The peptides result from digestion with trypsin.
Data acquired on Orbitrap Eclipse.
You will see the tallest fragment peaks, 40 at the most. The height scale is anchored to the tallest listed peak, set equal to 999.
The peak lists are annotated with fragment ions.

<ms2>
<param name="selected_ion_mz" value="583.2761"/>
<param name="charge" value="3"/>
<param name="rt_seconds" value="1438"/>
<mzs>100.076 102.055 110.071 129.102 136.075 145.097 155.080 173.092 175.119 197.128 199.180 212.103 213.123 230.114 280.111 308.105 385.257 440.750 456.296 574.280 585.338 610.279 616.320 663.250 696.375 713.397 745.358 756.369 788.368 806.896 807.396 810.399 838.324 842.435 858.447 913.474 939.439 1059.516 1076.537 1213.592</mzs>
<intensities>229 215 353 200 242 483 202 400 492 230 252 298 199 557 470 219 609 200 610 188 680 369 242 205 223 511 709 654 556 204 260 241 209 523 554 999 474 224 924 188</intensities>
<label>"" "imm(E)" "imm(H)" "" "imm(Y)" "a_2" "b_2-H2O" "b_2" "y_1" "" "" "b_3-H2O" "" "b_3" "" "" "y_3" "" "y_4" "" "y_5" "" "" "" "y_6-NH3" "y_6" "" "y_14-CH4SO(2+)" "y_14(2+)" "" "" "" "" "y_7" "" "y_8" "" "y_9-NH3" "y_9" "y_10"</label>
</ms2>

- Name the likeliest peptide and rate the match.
  ATGM(ox)ASHYAEQEAPLR
Posterior probability: 0.99

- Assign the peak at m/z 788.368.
  m/z 788.368 is due to y_14(2+), that is, the last 14 residues (GMASHYAEQEAPLR), charge 2+.

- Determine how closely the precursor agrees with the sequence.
  Calc. m/z 583.2738, error +4.0 ppm.

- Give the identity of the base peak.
  Ion y_8 is the peak at m/z 913.474: the last 8 residues (AEQEAPLR), charge 1+.